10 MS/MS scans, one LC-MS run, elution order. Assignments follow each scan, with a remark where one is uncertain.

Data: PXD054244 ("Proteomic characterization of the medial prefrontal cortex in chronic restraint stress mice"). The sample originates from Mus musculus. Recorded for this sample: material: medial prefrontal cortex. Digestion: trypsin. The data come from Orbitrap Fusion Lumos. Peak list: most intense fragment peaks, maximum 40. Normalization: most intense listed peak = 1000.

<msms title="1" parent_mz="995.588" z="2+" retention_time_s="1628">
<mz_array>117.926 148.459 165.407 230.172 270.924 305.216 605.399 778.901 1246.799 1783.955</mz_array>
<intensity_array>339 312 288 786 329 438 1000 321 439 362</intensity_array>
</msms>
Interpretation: (tmtpro)-RQSLEVAAPEGPK(tmtpro) (0.45)
Peak identities: 305.22 (tag ion) | 605.40 (y3)

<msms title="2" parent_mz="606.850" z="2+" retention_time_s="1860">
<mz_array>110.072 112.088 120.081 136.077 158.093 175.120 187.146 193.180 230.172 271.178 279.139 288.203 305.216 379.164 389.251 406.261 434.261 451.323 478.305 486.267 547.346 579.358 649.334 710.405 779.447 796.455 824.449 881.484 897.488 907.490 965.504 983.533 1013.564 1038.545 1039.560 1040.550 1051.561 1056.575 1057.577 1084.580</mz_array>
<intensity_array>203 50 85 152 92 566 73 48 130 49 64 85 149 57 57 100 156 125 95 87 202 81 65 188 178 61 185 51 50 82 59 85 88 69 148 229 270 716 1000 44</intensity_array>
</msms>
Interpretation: (tmtpro)-EIYNTIR (0.65) or (tmtpro)-ELYNTIR (0.30)
Mass alone cannot separate the I and L versions.
Peak identities (top candidate): 112.09 (imm. R-NH3) | 136.08 (imm. Y) | 158.09 (y1-NH3) | 175.12 (y1) | 271.18 (y2-NH3) | 288.20 (y2) | 305.22 (tag ion) | 379.16 (internal-YNT) | 389.25 (y3) | 406.26 (a1) | 434.26 (b1) | 486.27 (y4-NH3) | 547.35 (b2) | 649.33 (y5-NH3) | 710.41 (b3) | 779.45 (y6) | 796.46 (a4) | 824.45 (b4) | 907.49 (b5-H2O)

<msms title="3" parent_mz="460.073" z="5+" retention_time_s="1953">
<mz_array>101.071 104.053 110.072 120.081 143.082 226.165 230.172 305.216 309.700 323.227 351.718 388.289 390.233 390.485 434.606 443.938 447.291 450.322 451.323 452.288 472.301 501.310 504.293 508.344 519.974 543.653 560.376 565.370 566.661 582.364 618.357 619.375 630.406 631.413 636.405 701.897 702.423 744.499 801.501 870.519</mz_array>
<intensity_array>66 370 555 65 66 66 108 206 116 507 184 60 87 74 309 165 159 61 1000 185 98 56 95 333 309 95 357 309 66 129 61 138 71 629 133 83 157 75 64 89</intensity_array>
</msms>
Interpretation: no reliable match

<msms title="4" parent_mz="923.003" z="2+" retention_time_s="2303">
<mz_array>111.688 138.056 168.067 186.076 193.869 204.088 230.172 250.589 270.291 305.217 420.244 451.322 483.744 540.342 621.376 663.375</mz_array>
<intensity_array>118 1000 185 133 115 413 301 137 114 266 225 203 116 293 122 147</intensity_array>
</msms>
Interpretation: unassigned

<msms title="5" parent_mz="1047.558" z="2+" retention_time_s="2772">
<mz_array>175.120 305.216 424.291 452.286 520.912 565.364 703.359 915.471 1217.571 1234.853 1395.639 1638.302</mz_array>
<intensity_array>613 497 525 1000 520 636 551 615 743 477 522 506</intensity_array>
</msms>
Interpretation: no peptide assigned

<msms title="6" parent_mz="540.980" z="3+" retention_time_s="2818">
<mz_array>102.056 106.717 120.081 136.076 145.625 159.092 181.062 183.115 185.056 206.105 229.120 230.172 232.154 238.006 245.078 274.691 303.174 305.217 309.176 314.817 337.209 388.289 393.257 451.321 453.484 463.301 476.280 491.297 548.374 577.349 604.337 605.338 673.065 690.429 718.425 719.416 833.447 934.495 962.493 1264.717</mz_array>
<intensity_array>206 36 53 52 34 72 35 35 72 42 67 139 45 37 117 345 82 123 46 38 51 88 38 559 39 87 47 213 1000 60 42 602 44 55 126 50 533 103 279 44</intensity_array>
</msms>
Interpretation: no peptide assigned

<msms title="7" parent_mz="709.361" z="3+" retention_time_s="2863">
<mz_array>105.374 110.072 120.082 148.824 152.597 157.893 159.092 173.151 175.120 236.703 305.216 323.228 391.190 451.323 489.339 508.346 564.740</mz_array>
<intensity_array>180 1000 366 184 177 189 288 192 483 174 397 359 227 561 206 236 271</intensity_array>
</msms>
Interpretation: unknown

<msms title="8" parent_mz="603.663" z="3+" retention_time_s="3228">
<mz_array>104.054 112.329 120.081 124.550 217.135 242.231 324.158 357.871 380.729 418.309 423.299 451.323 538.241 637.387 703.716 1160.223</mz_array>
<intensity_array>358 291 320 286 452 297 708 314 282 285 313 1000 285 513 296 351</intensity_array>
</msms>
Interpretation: unidentified

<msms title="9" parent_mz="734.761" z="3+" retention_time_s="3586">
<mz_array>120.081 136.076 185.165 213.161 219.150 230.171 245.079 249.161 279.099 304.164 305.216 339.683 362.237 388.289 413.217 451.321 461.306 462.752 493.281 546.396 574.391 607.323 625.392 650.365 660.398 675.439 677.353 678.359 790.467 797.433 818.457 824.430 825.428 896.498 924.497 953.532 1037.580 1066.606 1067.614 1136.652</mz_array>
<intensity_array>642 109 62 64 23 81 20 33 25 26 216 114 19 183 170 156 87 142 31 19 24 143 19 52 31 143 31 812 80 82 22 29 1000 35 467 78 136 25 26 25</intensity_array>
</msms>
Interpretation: unidentified

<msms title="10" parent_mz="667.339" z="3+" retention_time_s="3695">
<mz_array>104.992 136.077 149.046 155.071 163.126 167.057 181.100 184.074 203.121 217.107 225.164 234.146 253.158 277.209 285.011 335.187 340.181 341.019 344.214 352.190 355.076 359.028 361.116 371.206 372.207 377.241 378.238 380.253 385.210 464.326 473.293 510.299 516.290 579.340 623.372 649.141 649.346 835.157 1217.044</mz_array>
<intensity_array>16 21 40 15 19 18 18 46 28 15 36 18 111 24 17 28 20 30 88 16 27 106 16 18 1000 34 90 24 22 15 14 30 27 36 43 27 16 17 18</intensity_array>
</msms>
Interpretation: no peptide assigned